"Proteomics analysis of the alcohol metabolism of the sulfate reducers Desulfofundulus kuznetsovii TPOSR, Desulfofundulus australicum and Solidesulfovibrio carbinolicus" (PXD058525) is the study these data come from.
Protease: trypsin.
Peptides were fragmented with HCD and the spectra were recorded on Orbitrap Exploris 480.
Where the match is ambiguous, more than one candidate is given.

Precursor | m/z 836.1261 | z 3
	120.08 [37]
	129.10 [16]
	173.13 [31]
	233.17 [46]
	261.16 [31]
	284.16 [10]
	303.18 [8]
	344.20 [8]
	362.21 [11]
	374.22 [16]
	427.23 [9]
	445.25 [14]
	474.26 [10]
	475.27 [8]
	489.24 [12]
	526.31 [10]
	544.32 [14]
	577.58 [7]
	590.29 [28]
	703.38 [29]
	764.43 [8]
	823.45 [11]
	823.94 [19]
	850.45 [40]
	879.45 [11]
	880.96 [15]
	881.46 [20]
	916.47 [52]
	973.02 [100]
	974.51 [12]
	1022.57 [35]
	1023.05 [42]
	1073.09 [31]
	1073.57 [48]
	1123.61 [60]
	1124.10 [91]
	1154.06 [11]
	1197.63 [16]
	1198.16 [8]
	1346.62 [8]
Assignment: LFTTVLADRPELSNVFLTDAAGR (fairly confident)
PTMs: none
Elemental formula: C112H180N30O35
Precursor mass error: +13.4 ppm
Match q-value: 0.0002
Source protein: histidine kinase (C3Y92_15545, A0A4P6HNC5)
Residues: 97-119
Measured neutral mass: 2505.356 Da
Stretches of unproven order: L1-F2, T4-V5, R9-N14, A21-R23
What each peak is: [(120.08, "immonium F"), (233.17, "a2"), (261.16, "b2"), (303.18, "y3"), (344.20, "b3-H2O"), (362.21, "b3"), (374.22, "y4"), (445.25, "b4-H2O"), (475.27, "y9++"), (489.24, "y5"), (544.32, "b5-H2O"), (590.29, "y6"), (703.38, "y7"), (823.45, "y15++"), (850.45, "y8"), (880.96, "y16++"), (881.46, "y16++ iso1"), (916.47, "y17++"), (973.02, "y18++"), (1073.09, "y20++"), (1123.61, "y21++"), (1124.10, "y21++ iso1")]